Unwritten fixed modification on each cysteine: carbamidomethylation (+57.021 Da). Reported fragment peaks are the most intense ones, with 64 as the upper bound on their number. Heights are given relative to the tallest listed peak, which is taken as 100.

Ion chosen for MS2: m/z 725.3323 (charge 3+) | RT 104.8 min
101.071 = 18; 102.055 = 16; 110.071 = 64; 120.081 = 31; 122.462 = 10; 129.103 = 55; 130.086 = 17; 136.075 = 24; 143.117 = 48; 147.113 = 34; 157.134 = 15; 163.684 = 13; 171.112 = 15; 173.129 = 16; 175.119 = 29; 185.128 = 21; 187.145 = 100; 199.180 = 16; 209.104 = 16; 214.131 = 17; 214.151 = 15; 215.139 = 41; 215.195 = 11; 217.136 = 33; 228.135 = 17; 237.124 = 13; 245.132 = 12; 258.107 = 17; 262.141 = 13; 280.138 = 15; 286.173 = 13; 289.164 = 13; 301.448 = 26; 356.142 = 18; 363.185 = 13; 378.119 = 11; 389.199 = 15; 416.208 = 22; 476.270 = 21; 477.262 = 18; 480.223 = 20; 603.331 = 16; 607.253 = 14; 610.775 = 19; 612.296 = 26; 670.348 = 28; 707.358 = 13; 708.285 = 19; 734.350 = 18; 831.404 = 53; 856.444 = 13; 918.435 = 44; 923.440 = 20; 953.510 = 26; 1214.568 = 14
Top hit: MLYYGEEQELSPEEISEK (highly likely, 90%)
Modified residues: none
Backbone bonds with an ion: 7 of 17
Neutral mass: 2172.975 Da
Assignments: 147.113: y1; 363.185: y3; 476.270: y4; 734.350: y6; 831.404: y7; 416.208: y7++; 918.435: y8; 245.132: b2; 129.103: y1-H2O; 130.086: y1-NH3; 217.136: a2; 356.142: internal PEE; 101.071: immonium Q; 102.055: immonium E; 136.075: immonium Y

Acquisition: This sample is of Sus scrofa domesticus origin. The peptides come from proteins digested with trypsin. Peptides were fragmented with HCD and the spectra were recorded on Q Exactive HF.